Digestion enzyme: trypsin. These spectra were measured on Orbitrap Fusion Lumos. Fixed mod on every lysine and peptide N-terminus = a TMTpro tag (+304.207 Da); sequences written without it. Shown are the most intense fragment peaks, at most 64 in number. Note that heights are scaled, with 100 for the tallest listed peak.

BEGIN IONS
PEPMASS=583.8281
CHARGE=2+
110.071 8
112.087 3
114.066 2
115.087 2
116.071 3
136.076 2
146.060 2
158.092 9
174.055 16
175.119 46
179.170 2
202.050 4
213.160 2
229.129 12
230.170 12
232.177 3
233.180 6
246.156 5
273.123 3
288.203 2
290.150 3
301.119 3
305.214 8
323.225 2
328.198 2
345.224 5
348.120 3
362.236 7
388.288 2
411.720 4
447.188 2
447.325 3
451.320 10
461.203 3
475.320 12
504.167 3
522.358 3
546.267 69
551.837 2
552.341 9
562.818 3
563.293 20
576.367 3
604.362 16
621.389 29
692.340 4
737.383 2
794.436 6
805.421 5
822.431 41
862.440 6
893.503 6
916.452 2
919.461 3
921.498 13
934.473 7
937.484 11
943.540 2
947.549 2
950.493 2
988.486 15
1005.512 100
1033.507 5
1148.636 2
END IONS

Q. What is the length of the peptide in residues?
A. It has 7 residues.

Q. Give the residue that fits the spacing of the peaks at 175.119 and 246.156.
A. Peak-to-peak difference 71.037; matches alanine (A), residue mass 71.037.

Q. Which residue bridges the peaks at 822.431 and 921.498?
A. Observed 99.067, residue mass 99.068, matched to valine (V).

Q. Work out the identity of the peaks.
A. imm. R-NH3 = 112.087, y1-NH3 = 158.092, y1 = 175.119, y2-NH3 = 229.129, y2 = 246.156, intact tag = 305.214, y3-NH3 = 328.198, y3 = 345.224, EW[Dioxidation] internal = 348.120, b1 = 362.236, EW[Dioxidation]V internal = 447.188, a2 = 447.325, LEW[Dioxidation] internal = 461.203, b2 = 475.320, y4-NH3 = 546.267, y4 = 563.293, a3 = 576.367, b3 = 604.362, y5 = 692.340, a4 = 794.436, y6 = 805.421, b4 = 822.431, a5 = 893.503, b5 = 921.498

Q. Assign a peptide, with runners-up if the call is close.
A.
* GLEW[Dioxidation]VAR (prob. 0.90)

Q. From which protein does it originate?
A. Anti-lipoteichoic acid heavy chain variable region (Q2VT24), residues 44 to 50 (other genes whose proteins hold it: 14).

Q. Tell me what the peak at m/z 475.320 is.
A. For m/z 475.320, the assignment is b2: the first 2 residues (GL), charge 1+.